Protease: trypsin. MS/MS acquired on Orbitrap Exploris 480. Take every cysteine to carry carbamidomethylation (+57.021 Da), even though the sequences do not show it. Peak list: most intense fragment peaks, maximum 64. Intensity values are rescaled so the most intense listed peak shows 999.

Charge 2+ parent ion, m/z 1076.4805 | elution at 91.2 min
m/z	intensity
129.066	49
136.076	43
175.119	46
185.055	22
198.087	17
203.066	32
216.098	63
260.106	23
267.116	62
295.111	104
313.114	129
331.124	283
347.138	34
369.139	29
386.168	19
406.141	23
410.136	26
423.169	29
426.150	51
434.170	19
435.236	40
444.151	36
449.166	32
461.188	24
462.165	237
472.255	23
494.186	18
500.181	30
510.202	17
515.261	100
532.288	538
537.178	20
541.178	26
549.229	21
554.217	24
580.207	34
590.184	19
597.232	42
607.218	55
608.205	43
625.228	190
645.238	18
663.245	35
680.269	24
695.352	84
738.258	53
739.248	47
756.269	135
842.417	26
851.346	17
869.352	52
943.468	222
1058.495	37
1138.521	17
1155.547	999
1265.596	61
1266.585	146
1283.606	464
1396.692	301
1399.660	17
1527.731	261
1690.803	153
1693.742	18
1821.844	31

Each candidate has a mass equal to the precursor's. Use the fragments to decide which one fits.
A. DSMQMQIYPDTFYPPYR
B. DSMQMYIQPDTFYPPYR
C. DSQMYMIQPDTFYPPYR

It's C: DSQMYMIQPDTFYPPYR. Matching b and y ions: 11 for A, 15 for B and 19 for C.

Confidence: very strong
Interpreted peaks: y9 = 1155.547, y4 = 532.288, y10 = 1283.606, y11 = 1396.692, b3 = 331.124, y12 = 1527.731, b4 = 462.165, y7 = 943.468, b5 = 625.228, y13 = 1690.803, y10-17 = 1266.585, b6 = 756.269, b3-18 = 313.114, internal MY = 295.111, y4-17 = 515.261, y5 = 695.352, internal SQ = 216.098, internal MY-28 = 267.116, y10-18 = 1265.596, b5-18 = 607.218, b6-18 = 738.258, b7 = 869.352, internal MYM = 426.150, b6-17 = 739.248, y1 = 175.119, imm. Y = 136.076, b5-17 = 608.205, a5 = 597.232, y3 = 435.236, y8 = 1058.495, b4-18 = 444.151, internal SQM = 347.138, b2 = 203.066, y14 = 1821.844, internal QMY = 423.169, y6 = 842.417, internal QM = 260.106, b2-18 = 185.055, a4 = 434.170, y9-17 = 1138.521, internal SQ-18 = 198.087, internal SQMY = 510.202, b7-18 = 851.346